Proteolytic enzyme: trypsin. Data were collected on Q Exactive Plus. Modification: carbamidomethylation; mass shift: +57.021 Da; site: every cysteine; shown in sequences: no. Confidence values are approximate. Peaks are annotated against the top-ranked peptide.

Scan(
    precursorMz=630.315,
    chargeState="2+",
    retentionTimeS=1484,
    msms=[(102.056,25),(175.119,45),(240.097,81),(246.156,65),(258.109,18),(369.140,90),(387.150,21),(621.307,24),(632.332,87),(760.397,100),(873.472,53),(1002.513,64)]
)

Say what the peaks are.
m/z 175.119: y1 +R
m/z 246.156: y2 +A
m/z 632.332: y5 +KEE
m/z 760.397: y6 +Q
m/z 873.472: y7 +L
m/z 1002.513: y8 +E
m/z 258.109: b2 +EQ
m/z 387.150: b3 +E
m/z 240.097: b2-H2O
m/z 369.140: b3-H2O
m/z 102.056: a1
m/z 621.307: p-H2O^2

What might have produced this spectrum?
  EQELQKEEAR - near certain

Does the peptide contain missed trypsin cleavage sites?
The missed-cleavage count is 1, with no cut after K6.

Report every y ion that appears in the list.
y1, y2, y5, y6, y7 and y8.

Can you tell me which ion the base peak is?
m/z 760.397 is labelled y6, which refers to the last 6 residues (QKEEAR), charge 1+.

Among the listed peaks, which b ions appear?
b2 and b3.